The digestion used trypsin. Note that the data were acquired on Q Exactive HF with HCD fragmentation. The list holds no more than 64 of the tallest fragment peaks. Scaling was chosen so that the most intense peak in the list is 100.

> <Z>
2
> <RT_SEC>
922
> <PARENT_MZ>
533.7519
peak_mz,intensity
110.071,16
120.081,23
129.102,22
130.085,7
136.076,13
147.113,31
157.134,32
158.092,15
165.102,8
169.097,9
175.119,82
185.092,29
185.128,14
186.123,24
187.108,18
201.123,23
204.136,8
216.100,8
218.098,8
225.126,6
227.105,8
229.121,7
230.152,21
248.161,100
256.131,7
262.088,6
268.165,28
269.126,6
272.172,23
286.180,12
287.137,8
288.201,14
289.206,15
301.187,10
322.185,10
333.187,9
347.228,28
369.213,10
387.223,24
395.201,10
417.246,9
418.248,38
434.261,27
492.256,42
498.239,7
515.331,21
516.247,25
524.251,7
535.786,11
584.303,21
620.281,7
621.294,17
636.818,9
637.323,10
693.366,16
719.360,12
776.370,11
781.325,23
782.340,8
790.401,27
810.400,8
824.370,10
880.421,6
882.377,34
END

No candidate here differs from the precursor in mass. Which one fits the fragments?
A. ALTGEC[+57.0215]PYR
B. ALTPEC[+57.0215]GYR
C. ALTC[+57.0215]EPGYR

ALTC[+57.0215]EPGYR (C). Series b and y, matched ions: 6 for A, 7 for B and 9 for C.

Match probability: 0.99
Peak identities: 136.076 is imm Y, 157.134 is a2, 158.092 is y1-NH3, 175.119 is y1, 185.128 is b2, 268.165 is b3-H2O, 286.180 is b3, 395.201 is y3, 492.256 is y4, 498.239 is y8++, 621.294 is y5, 781.325 is y6, 882.377 is y7